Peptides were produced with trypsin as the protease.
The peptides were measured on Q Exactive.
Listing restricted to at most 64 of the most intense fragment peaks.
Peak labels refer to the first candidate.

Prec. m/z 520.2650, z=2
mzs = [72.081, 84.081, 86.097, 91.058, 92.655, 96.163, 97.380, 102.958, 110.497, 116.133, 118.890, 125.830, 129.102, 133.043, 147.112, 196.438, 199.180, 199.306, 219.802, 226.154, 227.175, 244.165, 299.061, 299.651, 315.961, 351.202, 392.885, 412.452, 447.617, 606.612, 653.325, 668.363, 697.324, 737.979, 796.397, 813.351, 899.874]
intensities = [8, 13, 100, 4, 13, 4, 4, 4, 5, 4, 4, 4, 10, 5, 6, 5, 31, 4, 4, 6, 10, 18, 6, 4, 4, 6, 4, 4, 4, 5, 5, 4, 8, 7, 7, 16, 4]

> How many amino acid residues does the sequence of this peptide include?
9 residues in total.

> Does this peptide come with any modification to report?
Yes. To be listed: carbamidomethylation on C3.

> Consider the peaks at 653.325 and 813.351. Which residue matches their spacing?
The spacing comes out at 160.026. That corresponds to cysteine (C) with carbamidomethylation, residue mass 160.031.

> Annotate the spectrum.
84.081 → imm K-NH3
86.097 → imm L/I
129.102 → y1-H2O
133.043 → imm C(cam)
147.112 → y1
199.180 → a2
227.175 → b2
351.202 → y3
653.325 → y6
813.351 → y7

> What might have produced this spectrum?
ILC(+57.02)TNSGFK 0.98

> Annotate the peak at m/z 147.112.
m/z 147.112 corresponds to y1, i.e. the last residue (K), charge 1+.

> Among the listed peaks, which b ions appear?
b2.

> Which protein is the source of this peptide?
Galectin (LOC115597236, A0A671TPT3), residues 234 to 242 (shared; other genes: 1).

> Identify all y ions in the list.
y1, y3, y6 and y7.